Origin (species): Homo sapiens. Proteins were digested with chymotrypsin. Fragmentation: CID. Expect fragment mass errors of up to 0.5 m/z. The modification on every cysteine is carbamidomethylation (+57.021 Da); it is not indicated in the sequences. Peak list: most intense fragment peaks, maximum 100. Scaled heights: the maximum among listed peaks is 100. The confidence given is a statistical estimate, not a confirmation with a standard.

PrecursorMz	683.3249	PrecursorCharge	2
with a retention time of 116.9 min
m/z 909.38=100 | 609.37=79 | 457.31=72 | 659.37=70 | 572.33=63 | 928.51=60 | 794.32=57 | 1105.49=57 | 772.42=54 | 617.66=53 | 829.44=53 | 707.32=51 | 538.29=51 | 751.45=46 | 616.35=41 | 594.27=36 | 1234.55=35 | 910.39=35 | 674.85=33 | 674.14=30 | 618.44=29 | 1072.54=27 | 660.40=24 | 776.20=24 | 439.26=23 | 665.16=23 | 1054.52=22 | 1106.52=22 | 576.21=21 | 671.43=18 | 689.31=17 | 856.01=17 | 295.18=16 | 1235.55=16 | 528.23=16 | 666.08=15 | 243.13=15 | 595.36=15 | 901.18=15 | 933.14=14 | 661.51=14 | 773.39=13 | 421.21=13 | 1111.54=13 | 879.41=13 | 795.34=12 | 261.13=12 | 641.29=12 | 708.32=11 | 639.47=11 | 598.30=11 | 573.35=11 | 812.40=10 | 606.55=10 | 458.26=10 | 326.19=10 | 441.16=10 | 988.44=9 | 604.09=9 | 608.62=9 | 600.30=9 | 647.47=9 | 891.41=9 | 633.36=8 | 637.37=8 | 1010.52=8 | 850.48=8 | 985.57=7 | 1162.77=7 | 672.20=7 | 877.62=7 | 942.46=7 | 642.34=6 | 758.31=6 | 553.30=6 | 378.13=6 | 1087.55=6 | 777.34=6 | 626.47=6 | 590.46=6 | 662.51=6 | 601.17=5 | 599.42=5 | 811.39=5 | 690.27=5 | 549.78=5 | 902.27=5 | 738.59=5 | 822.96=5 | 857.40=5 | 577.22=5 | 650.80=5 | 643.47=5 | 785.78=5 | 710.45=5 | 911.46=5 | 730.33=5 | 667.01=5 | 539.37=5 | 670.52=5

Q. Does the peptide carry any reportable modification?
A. No.

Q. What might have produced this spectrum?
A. TFESELSDPVEL [confident]

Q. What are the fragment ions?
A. 909.38 = b8, 457.31 = y4, 659.37 = y6, 572.33 = y5, 794.32 = b7, 1105.49 = b10, 772.42 = y7, 707.32 = b6, 594.27 = b5, 1234.55 = b11, 910.39 = b8 iso1, 674.14 = precursor-H2O^2, 660.40 = y6 iso1, 439.26 = y4-H2O, 1106.52 = b10 iso1, 576.21 = b5-H2O, 689.31 = b6-H2O, 1235.55 = b11 iso1, 243.13 = y2-H2O, 595.36 = b5 iso1, 773.39 = y7 iso1, 795.34 = b7 iso1, 261.13 = y2, 641.29 = y6-H2O, 708.32 = b6 iso1, 573.35 = y5 iso1, 458.26 = y4 iso1, 988.44 = y9 or b9-H2O, 891.41 = b8-H2O, 642.34 = y6-H2O iso1, 378.13 = b3, 1087.55 = b10-H2O, 690.27 = b6-H2O iso1

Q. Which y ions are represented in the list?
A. y2, y4, y5, y6 and y7.

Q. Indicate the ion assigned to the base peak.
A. m/z 909.38 is labelled b8, which refers to the first 8 residues (TFESELSD), charge 1+.

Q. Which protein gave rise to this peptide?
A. Alpha-1B-glycoprotein (A1BG, P04217), residues 479 to 490.